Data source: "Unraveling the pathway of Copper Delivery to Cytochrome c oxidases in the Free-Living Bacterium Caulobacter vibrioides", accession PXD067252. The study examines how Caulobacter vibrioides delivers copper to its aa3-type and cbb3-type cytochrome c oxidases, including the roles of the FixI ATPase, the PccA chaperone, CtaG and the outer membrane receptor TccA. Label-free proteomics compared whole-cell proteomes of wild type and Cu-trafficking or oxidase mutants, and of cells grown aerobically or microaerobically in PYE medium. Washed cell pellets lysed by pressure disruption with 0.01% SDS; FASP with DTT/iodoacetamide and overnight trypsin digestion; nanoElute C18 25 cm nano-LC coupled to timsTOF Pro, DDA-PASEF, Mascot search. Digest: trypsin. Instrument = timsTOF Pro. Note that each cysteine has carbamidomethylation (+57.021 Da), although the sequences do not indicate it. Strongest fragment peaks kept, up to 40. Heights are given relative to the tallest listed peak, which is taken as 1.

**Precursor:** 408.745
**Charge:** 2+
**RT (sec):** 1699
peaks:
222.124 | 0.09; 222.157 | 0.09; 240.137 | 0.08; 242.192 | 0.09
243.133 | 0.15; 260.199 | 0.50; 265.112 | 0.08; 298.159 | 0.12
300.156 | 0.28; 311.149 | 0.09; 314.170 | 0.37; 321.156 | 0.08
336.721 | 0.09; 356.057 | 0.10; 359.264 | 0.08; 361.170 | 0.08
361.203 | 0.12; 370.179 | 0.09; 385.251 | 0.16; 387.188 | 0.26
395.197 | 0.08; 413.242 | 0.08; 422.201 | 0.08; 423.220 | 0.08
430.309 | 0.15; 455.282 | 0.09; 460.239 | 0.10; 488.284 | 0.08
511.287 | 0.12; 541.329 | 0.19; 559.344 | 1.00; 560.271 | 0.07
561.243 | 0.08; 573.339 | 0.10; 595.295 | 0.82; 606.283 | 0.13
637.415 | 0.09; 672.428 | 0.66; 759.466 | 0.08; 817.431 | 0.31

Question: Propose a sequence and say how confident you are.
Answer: GSLEAVIK
Est. probability: 99%

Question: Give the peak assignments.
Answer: 240.137 b3-18, 243.133 int(LE), 260.199 y2, 300.156 int(EAV), 314.170 int(LEA), 336.721 y6(2+), 359.264 y3, 387.188 b4, 413.242 int(LEAV), 430.309 y4, 541.329 y5-18, 559.344 y5, 672.428 y6, 759.466 y7

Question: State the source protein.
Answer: Superoxide dismutase (CCNA_03672, A0A0H3CDZ7), residues 49 to 56.